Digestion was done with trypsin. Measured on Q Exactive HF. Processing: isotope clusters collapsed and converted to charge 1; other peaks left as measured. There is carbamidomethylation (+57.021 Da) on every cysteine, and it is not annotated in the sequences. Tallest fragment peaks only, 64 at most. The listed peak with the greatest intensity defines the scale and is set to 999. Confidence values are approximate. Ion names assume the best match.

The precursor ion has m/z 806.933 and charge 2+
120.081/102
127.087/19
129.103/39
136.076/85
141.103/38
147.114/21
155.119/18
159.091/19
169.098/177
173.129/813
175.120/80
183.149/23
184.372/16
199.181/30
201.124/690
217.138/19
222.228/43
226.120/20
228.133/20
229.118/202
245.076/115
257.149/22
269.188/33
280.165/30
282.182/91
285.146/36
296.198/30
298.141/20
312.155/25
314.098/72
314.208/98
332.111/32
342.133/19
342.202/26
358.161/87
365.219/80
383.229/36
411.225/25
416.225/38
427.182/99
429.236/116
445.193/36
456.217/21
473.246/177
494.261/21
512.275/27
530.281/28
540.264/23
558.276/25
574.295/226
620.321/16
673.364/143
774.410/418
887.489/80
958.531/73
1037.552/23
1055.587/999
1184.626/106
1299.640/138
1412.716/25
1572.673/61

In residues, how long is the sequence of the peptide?
16 residues.

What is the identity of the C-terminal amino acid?
R (arginine).

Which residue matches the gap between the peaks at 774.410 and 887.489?
The distance between the peaks is 113.079, which fits the residue mass of leucine or isoleucine (L/I), 113.084.

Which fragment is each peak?
y1 = 175.120, y4 = 416.225, y5 = 473.246, y6 = 574.295, y7 = 673.364, y8 = 774.410, y9 = 887.489, y10 = 958.531, y11 = 1055.587, y12 = 1184.626, y13 = 1299.640, b2 = 201.124, b3 = 314.208, b4 = 429.236, b5 = 558.276, y5-NH3 = 456.217, b3-H2O = 296.198, b4-H2O = 411.225, b5-H2O = 540.264, a2 = 173.129, a5 = 530.281, internal PA-CO = 141.103, internal PA = 169.098, internal LD = 229.118, internal DE = 245.076, internal PAI = 282.182, internal EPA = 298.141, internal DEP = 342.133, internal LLD = 342.202, internal LDE = 358.161, internal PAIT = 383.229

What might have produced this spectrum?
#1 SLLDEPAITVTGPSGR (0.99)